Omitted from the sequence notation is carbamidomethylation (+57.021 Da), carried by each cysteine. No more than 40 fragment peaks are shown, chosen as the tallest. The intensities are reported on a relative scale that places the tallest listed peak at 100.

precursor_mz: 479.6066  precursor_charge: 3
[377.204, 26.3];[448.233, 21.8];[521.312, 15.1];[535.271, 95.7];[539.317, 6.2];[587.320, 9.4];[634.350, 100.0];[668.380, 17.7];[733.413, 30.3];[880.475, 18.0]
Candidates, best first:
  GSTVVLFVVSATEK (90%)
Calculated mass: 1435.7922 Da | Mass error: +4.0 ppm | Bond coverage: 6 of 13 | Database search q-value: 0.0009 | Species: Arabidopsis thaliana | Precursor neutral mass: 1435.798 Da
Fragment ions: 377.204 y3 | 448.233 y4 | 535.271 y5 | 539.317 b6-H2O | 634.350 y6 | 733.413 y7 | 880.475 y8

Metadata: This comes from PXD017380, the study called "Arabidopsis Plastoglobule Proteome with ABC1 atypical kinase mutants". Species: Arabidopsis thaliana. Digestion of the proteins employed trypsin. Which instrument? Q Exactive.